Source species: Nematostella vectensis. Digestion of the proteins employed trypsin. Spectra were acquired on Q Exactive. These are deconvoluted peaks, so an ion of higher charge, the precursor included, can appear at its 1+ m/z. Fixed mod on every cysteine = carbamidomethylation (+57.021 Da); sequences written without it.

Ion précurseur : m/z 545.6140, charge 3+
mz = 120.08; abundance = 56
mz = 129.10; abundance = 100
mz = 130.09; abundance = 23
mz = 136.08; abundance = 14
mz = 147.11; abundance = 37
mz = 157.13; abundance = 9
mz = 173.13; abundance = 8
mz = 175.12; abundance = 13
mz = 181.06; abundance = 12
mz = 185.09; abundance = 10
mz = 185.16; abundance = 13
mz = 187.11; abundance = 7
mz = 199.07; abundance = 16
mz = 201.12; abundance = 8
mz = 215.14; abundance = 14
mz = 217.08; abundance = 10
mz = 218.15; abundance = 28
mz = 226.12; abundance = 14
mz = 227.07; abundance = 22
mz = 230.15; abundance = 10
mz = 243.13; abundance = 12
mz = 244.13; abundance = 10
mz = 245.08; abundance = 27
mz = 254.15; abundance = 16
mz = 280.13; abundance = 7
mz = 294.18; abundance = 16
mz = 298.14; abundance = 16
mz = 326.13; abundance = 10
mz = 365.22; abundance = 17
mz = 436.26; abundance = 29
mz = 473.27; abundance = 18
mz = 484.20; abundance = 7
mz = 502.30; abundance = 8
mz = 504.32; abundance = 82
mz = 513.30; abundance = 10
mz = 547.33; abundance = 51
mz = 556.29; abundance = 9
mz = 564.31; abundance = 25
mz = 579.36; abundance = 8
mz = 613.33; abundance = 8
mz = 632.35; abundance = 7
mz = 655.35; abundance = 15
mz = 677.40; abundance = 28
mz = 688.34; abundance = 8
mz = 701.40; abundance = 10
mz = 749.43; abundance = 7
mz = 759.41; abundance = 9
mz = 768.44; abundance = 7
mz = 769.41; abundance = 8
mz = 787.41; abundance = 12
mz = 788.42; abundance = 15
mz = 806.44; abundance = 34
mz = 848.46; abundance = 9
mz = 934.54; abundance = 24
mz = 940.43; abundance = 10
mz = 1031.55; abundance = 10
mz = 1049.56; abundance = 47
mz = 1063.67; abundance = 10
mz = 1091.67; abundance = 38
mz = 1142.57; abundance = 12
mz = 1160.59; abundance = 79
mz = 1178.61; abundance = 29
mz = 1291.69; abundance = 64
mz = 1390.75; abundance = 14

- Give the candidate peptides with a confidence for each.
  * EDVLEDKELQAFAK, very strong

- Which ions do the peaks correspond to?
  F immonium	120.08
y1-H2O	129.10
y1-NH3	130.09
y1	147.11
y2-NH3	201.12
internal-LE-CO	215.14
a2	217.08
y2	218.15
b2-H2O	227.07
internal-LE	243.13
internal-DK	244.13
b2	245.08
b3-H2O	326.13
y3	365.22
y4	436.26
y5	564.31
y6	677.40
y7	806.44
y8	934.54
b8-H2O	940.43
y9-H2O	1031.55
y9	1049.56
y10-H2O	1160.59
y10	1178.61
y11	1291.69
y12	1390.75

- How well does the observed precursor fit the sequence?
  We calculate m/z 545.6139, so the error is +0.2 ppm.

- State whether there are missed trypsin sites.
  Yes, 1: after K7.